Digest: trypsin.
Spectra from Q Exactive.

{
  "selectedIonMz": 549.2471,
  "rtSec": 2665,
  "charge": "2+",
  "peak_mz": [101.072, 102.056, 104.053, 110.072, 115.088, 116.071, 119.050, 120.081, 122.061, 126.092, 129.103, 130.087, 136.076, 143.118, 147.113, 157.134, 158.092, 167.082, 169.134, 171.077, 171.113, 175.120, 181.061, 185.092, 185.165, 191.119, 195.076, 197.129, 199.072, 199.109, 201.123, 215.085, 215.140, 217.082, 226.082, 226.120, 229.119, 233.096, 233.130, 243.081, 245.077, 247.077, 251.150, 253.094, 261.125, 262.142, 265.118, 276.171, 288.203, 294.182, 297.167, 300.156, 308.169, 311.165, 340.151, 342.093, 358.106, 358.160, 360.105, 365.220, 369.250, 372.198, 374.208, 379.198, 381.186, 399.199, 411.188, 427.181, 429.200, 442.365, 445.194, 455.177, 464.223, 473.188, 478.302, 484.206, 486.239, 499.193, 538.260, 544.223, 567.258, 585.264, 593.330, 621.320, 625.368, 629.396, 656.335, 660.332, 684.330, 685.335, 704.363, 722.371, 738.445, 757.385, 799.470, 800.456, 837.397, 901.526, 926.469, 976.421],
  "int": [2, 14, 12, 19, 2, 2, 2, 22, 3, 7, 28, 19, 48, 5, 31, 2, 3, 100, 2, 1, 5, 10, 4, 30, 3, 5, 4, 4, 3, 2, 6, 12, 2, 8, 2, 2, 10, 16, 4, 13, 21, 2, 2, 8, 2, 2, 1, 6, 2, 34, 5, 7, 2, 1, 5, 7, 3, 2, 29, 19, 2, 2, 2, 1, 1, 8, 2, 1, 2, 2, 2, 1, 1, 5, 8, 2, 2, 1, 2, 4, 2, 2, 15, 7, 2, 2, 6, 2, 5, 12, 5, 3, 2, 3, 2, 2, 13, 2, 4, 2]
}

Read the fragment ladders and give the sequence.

The precursor ion (m/z 549.2471, charge 2+) has a neutral mass of 1096.480 Da.

y ions: C-terminus first, starting mass water plus a proton (19.018):
y1 147.113: +128.095 = K
y2 294.182: +147.069 = F
y3 365.220: +71.038 = A
y4 478.302: +113.082 = L/I
y5 593.330: +115.028 = D
y6 722.371: +129.041 = E
y7 837.397: +115.026 = D
MH+ exceeds the last y ion by 260.09, corresponding to a gap that could be E + M

Result: <gap 260.09>DEDLAFK, incomplete where a mass is shown. Any L could be I.

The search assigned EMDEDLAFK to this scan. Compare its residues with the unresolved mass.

260.09 = EM (calculated 260.083)
The peptide's calculated mass is 1096.475 Da.

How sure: almost certain, 99%
Peak assignments:
- a1, 102.06
- immonium M, 104.05
- immonium F, 120.08
- y1-H2O, 129.10
- y1-NH3, 130.09
- y1, 147.11
- a2, 233.10
- b2-H2O, 243.08
- y2-H2O, 276.17
- y2, 294.18
- y5++, 297.17
- internal-DLA, 300.16
- internal-EDL-H2O, 340.15
- internal-DED-H2O, 342.09
- b3-H2O, 358.11
- internal-EDL, 358.16
- internal-DED, 360.11
- y3, 365.22
- internal-EDLA, 429.20
- internal-DEDL, 473.19
- y4, 478.30
- y5, 593.33
- y6-H2O, 704.36
- y6, 722.37
- y7, 837.40